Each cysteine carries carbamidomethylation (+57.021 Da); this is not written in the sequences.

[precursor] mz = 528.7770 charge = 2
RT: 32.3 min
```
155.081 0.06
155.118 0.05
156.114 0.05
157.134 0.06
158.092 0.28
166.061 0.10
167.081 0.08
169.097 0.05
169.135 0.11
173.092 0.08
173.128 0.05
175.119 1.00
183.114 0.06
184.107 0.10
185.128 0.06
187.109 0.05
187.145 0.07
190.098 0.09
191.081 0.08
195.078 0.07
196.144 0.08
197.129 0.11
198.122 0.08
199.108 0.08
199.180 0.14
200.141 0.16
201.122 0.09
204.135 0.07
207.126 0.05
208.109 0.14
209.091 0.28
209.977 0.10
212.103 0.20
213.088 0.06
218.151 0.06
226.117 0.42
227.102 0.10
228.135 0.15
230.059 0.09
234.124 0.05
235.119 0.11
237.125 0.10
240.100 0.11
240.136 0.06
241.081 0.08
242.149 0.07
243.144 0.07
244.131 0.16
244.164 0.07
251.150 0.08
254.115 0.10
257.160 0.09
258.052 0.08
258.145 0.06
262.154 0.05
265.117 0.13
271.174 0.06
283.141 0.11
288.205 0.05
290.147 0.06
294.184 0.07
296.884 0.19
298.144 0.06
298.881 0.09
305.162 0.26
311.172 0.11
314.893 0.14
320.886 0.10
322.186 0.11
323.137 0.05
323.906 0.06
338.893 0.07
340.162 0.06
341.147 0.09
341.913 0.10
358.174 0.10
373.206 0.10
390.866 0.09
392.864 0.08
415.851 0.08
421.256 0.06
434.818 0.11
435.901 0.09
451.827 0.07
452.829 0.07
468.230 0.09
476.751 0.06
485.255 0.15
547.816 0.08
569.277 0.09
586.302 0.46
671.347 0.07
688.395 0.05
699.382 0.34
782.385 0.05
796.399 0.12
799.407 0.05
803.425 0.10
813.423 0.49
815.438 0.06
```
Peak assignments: 158.092 y1-NH3; 175.119 y1; 226.117 b2-H2O; 227.102 b2-NH3; 244.131 b2; 305.162 y2-NH3; 322.186 y2; 340.162 b3-H2O; 341.147 b3-NH3; 358.174 b3; 468.230 y3-NH3; 485.255 y3; 569.277 y4-NH3; 586.302 y4; 699.382 y5; 796.399 y6-NH3; 813.423 y6
Call: DKNITYFR, very strong
Mods: none
Protein: Cholesterol side-chain cleavage enzyme, mitochondrial (CYP11A1, P05108)
Location: 444-451
Order not fixed by the main ion series: D1-K2

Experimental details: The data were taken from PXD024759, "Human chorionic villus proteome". Biological source: Homo sapiens. Enzyme: trypsin. The instrument was Q Exactive.